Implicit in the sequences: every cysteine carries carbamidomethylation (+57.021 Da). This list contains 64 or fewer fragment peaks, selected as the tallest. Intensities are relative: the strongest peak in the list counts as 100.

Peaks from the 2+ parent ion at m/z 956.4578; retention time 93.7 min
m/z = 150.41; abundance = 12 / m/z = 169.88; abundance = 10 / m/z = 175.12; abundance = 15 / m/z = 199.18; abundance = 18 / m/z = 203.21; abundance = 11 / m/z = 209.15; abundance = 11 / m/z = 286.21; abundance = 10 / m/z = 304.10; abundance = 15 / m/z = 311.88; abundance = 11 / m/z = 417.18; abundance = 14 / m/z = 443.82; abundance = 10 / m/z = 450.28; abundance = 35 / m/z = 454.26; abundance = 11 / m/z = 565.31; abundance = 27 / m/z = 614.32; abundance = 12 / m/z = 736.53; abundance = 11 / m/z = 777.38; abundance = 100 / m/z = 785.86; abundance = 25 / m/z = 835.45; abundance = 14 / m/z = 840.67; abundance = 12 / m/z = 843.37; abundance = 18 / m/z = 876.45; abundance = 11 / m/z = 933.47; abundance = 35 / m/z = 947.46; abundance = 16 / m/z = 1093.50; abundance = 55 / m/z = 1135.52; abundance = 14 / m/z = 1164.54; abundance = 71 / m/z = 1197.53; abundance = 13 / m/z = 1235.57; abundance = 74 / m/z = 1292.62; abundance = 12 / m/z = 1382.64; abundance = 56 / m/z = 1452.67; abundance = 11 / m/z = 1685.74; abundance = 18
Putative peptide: LLDGMFAACGVPDDKFR (prob. 0.99)
Mods: only the fixed ones
Monoisotopic mass: 1910.9019 Da
Precursor error: -0.4 ppm
Matched intensity: 78%
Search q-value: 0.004
Precursor neutral mass: 1910.901 Da
Order not fixed by the main ion series: G4-M5, P12-D13, K15-F16
Identified fragments:
175.12,y1
199.18,a2
304.10,int DGM
417.18,int LDGM
450.28,y3
565.31,y4
777.38,y6
785.86,y14 2+
843.37,y15 2+
876.45,y7
933.47,y8
947.46,precursor-H2O 2+
1093.50,y9
1135.52,b11
1164.54,y10
1235.57,y11
1382.64,y12
1685.74,y15

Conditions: The protease used was trypsin. The measurements used Q Exactive HF as the mass spectrometer and HCD for fragmentation.